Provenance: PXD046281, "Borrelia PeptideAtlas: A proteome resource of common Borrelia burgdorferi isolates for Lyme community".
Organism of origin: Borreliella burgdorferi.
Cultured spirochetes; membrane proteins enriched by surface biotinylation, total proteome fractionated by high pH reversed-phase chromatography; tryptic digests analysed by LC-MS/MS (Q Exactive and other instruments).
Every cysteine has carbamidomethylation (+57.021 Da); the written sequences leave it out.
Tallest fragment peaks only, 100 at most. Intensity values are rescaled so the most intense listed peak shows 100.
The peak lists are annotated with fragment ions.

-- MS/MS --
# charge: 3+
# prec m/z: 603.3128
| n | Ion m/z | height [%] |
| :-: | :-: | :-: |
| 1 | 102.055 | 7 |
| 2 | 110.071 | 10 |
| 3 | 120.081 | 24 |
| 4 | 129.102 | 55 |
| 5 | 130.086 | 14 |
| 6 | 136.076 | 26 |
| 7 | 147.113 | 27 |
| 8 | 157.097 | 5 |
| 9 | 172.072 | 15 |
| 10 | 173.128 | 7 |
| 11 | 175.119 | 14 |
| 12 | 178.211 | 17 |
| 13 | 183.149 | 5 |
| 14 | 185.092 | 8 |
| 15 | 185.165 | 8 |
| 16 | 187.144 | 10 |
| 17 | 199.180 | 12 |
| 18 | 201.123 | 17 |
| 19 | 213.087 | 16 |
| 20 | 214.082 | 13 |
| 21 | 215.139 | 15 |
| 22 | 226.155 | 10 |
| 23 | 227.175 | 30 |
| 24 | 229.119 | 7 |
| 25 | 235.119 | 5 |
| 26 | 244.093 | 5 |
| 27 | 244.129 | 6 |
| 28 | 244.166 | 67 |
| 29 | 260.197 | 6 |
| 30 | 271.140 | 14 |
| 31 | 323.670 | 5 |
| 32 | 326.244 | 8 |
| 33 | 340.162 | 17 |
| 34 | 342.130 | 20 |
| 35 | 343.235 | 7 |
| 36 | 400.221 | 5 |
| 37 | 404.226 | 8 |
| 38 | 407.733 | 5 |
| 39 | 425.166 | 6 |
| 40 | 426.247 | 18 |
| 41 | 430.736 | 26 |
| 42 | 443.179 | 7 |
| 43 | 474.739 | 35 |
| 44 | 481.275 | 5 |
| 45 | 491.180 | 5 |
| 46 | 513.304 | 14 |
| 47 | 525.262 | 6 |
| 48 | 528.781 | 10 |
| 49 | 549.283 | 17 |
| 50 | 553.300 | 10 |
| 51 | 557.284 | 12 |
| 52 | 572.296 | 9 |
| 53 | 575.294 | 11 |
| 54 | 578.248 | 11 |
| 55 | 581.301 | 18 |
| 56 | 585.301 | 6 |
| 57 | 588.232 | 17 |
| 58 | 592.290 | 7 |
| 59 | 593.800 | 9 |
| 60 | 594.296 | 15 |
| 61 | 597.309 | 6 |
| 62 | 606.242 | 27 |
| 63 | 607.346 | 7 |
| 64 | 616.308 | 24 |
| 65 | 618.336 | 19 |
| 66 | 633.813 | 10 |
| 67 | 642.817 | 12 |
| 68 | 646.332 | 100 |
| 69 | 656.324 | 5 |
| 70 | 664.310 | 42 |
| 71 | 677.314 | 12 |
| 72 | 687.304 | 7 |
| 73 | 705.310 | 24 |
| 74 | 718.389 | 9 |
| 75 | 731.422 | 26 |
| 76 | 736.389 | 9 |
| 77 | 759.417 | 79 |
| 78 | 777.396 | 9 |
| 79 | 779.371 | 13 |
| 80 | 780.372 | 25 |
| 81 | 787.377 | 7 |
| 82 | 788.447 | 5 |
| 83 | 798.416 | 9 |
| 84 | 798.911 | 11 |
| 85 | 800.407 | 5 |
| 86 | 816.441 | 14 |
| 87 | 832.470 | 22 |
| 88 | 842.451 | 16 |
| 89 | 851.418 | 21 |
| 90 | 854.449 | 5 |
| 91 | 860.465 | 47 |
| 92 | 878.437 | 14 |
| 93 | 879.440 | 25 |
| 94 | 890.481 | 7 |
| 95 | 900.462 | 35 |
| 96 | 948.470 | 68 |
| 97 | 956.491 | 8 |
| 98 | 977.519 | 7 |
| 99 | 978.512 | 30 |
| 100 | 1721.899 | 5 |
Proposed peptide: unassigned